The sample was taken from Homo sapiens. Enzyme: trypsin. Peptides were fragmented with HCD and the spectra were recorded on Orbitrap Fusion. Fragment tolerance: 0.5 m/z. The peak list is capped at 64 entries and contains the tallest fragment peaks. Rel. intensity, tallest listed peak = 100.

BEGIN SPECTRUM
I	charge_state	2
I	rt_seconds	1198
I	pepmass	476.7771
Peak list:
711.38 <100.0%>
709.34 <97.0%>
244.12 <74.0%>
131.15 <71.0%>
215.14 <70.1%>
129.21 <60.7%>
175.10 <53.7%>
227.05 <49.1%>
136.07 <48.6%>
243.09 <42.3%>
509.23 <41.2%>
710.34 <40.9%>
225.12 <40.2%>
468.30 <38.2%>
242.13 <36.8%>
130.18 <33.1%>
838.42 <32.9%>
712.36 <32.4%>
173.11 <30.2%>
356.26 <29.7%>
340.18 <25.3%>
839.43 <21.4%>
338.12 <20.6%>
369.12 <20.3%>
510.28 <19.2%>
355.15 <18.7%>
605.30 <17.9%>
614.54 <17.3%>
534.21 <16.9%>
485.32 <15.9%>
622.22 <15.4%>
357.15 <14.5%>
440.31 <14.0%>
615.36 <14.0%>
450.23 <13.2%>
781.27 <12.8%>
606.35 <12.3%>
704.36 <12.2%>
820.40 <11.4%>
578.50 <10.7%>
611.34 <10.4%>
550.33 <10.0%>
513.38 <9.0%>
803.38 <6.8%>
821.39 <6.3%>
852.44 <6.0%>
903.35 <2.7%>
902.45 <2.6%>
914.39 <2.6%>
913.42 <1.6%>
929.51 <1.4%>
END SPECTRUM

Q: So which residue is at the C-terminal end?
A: Lysine, K.

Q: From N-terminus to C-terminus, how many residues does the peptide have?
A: 8 residues long.

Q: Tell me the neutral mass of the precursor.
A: 951.540 Da, i.e. (m/z − 1.00728) × 2.

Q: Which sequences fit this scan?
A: LQPELQPK
Est. probability: 0.98

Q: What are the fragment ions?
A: 225.12 [b2-NH3], 242.13 [b2], 243.09 [y4++], 244.12 [y2], 355.15 [y3-NH3], 356.26 [y6++], 450.23 [b4-H2O], 485.32 [y4], 709.34 [b6], 710.34 [b6 iso1], 711.38 [y6], 712.36 [y6 iso1], 839.43 [y7]

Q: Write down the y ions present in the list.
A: y2, y4, y6 and y7.